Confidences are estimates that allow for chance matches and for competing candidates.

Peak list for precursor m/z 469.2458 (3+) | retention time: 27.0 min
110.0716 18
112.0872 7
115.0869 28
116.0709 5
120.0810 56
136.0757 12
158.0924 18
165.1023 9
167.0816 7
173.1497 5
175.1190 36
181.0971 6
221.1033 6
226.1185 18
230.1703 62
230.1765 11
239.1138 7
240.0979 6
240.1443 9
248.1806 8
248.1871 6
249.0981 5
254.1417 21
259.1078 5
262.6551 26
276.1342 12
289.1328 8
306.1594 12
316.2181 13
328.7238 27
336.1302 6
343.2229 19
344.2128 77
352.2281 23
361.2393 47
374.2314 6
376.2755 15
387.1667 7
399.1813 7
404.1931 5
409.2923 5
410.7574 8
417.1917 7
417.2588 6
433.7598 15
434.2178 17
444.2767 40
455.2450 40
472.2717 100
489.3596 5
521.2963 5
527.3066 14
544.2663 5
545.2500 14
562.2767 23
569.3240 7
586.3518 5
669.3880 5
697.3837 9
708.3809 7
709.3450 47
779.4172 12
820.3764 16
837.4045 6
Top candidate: [TMT6plex]-NQPQFQQMR [firm]
Precursor error: +1.5 ppm
Matched intensity: 60%
Backbone bonds with an ion: 8 of 8
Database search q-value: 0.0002
Protein: UV excision repair protein RAD23 homolog B (RAD23B, P54727)
Observed mass: 1404.716 Da
Ion assignments:
112.0872  imm(R-NH3)
120.0810  imm(F)
158.0924  y(1)-NH3
175.1190  y(1)
226.1185  int. QP
230.1703  tag ion
276.1342  int. QF
289.1328  y(2)-NH3
306.1594  y(2)
316.2181  a(1)
344.2128  b(1)
404.1931  int. QFQ
417.1917  y(3)-NH3
434.2178  y(3)
444.2767  a(2)
455.2450  b(2)-NH3
472.2717  b(2)
544.2663  y(4)-H2O
545.2500  y(4)-NH3
562.2767  y(4)
569.3240  b(3)
669.3880  a(4)
697.3837  b(4)
709.3450  y(5)
820.3764  y(6)-NH3
837.4045  y(6)

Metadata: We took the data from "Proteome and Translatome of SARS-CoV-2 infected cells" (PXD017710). The sample was taken from Homo sapiens. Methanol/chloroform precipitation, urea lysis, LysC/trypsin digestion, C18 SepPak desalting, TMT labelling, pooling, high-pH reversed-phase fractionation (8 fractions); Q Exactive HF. Experimental condition: run type: fraction series; material: cells; fraction: 4. The proteins had been digested by trypsin. Measured on Q Exactive HF (HCD).